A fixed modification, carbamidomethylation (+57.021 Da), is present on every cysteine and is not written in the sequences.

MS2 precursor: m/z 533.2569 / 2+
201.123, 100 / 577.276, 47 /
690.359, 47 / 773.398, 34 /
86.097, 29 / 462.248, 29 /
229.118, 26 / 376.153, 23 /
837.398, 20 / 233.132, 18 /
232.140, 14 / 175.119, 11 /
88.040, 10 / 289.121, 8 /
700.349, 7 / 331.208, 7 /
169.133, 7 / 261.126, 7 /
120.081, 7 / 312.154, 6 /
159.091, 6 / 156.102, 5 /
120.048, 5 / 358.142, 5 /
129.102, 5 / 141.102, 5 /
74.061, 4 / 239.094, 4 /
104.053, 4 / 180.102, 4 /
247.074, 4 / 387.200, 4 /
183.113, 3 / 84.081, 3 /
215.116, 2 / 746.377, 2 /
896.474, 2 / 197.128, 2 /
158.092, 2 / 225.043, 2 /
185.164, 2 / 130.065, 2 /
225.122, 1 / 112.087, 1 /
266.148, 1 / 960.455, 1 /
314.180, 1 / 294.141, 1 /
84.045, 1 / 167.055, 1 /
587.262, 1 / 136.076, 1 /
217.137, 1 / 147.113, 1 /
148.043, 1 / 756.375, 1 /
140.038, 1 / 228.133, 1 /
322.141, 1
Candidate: DIM[Oxidation]IDMVGR, 85%; DLM[Oxidation]LDMVGR, 10%
PTMs: oxidation on M3
Formula: C43H76N12O15S2
Calculated monoisotopic mass: 1064.4995 Da
Share of listed intensity explained: 81%
Bonds covered: 7 of 8
Measured neutral mass: 1064.499 Da
Matched peaks for the leading candidate:
- 86.097: imm(L/I)
- 88.040: a1
- 104.053: imm(M)
- 112.087: imm(R-NH3)
- 158.092: y1-NH3
- 175.119: y1
- 201.123: a2
- 215.116: y2-NH3
- 229.118: b2
- 232.140: y2
- 233.132: int IM[Oxidation]-CO
- 247.074: int DM
- 261.126: int IM[Oxidation]
- 312.154: b3-CH4SO
- 314.180: y3-NH3
- 331.208: y3
- 358.142: b3-H2O
- 376.153: b3
- 462.248: y4
- 577.276: y5
- 690.359: y6
- 773.398: y7-CH4SO
- 837.398: y7

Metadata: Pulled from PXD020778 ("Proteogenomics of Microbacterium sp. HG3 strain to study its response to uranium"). Sample from Microbacterium sp. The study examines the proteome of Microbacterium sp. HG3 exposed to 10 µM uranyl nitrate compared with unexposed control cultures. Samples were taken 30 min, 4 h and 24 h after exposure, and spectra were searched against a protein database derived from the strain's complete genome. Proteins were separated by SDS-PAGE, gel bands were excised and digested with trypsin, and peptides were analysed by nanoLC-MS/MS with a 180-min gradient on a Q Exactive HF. The sample: strain: HG3. The digest was prepared with trypsin. The instrument was Q Exactive HF.